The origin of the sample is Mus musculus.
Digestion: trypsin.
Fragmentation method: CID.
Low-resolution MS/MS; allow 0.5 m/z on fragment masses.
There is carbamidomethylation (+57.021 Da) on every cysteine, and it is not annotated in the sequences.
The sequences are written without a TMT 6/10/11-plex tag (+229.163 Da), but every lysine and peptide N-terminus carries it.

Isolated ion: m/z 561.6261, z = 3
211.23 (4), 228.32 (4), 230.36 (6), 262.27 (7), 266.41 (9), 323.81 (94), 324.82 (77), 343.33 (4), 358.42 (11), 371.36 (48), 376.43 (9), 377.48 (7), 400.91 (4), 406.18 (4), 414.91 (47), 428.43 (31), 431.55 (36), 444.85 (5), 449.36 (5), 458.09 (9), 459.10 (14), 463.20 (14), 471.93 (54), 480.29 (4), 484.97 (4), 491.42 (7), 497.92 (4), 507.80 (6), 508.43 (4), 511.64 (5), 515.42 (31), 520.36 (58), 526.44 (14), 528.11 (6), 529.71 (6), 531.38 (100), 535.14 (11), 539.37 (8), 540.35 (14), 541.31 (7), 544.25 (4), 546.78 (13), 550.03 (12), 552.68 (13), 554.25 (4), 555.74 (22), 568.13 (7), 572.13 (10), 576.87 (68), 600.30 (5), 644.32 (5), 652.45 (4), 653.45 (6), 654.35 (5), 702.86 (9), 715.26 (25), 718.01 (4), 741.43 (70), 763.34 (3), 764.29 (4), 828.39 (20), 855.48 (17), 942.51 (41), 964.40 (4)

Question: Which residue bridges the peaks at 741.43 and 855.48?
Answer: Between the peaks lies a gap of 114.05, matching asparagine (N), for which the residue mass is 114.04.

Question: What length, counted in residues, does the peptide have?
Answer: Residues: 13.

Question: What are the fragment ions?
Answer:
262.27 → y2
531.38 → y5
266.41 → y5^2+
644.32 → y6
741.43 → y7
371.36 → y7^2+
855.48 → y8
428.43 → y8^2+
484.97 → y9^2+
600.30 → b3
715.26 → b4
358.42 → b4^2+
828.39 → b5
414.91 → b5^2+
942.51 → b6
471.93 → b6^2+
520.36 → b7^2+
576.87 → b8^2+
555.74 → precursor-18^3+

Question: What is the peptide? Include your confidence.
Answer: NQQDLNPLPGDSR
Estimated confidence: 99%
Runners-up: none in contention

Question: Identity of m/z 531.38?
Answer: The ion y5 accounts for m/z 531.38: the last 5 residues (PGDSR), charge 1+.

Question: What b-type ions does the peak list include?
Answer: b3, b4, b5, b6, b7 and b8.